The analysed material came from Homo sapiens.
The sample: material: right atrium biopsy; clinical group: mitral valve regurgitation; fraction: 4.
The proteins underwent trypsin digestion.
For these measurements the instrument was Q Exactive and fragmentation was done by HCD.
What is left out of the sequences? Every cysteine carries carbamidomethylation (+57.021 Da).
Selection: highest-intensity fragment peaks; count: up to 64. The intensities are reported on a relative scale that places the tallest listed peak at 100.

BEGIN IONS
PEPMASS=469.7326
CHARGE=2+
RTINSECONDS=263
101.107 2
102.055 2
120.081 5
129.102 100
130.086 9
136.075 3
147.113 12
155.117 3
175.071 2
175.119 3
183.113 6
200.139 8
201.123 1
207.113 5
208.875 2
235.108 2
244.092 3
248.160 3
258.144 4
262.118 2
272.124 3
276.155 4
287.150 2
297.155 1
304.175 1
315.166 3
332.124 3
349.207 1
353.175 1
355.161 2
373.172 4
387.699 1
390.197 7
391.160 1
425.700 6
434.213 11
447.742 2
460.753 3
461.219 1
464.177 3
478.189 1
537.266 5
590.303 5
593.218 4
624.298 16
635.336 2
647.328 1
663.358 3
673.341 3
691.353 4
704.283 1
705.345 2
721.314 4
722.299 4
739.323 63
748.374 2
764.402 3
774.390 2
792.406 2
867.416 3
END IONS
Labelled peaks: 129.102 -> y1-H2O, 739.323 -> y6, 624.298 -> y5, 147.113 -> y1, 434.213 -> y7(2+), 130.086 -> y1-NH3, 200.139 -> b2, 390.197 -> y3, 425.700 -> y7-NH3(2+), 183.113 -> b2-NH3, 120.081 -> Imm-F, 537.266 -> y4, 207.113 -> internal SF-CO, 722.299 -> y6-NH3, 721.314 -> y6-H2O, 276.155 -> y2, 373.172 -> y3-NH3, 258.144 -> y2-H2O, 315.166 -> b3, 867.416 -> y7, 244.092 -> internal NE, 464.177 -> internal DSFN, 262.118 -> internal FN, 101.107 -> Imm-K, 235.108 -> internal SF, 102.055 -> Imm-E, 478.189 -> internal SFNE, 297.155 -> b3-H2O, 461.219 -> prec-NH3(2+), 391.160 -> internal FNE
Sequence: AKDSFNEK 99%
Error: +0.1 ppm
Backbone bonds with an ion: 7 of 7
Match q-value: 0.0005
Organism: Homo sapiens
Stretches of unproven order: none
Probable second peptide in the scan: FRTGQTTK, 2+, precursor 469.76. Ions: 248.160 -> y2, 304.175 -> b2, 349.207 -> y3, 590.303 -> b5, 635.336 -> y6, 691.353 -> b6